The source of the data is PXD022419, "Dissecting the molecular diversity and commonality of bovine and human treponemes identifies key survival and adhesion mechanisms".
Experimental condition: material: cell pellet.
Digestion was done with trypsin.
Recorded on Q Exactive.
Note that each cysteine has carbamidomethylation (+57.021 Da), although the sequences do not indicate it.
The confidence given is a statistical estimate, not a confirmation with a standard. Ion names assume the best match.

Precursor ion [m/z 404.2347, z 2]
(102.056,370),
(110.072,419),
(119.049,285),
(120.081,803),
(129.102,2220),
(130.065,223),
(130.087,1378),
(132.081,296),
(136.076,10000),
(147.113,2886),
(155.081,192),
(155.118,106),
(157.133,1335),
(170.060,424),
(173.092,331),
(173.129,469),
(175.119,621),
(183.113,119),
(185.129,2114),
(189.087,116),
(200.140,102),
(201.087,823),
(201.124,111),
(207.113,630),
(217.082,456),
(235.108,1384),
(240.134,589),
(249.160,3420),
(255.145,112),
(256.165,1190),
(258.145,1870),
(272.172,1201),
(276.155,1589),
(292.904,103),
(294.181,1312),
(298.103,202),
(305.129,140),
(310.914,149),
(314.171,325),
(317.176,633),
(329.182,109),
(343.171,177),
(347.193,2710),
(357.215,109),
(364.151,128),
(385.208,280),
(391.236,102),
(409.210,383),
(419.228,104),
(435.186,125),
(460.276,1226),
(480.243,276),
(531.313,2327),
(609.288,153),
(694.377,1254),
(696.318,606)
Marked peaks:
y1 +K: 147.113
y2 +E: 276.155
y3 +A: 347.193
y4 +L: 460.276
y5 +A: 531.313
y6 +Y: 694.377
y1-H2O: 129.102
y1-NH3: 130.087
y2-H2O: 258.145
y3-H2O: 329.182
a2: 249.160
internal AL-CO: 157.133
internal AE-CO: 173.092
internal AL: 185.129
internal AE: 201.087
internal YA-CO: 207.113
internal YA: 235.108
internal ALA: 256.165
internal LAE: 314.171
internal ALAE: 385.208
internal YALA: 419.228
immonium E: 102.056
immonium Y: 136.076
Candidates: {"LYALAEK": 0.99}
Modifications: none | Intensity explained: 78% | Bonds covered: 6 of 6 | Source protein: Motility protein A (motA, Q56331) | Order not fixed by the main ion series: none
Probable co-eluting peptide: LSEADFK, 2+, precursor 405.21. Ions: b2 201.124, y2 294.181, y3 409.210, y4 480.243, y5 609.288, y6 696.318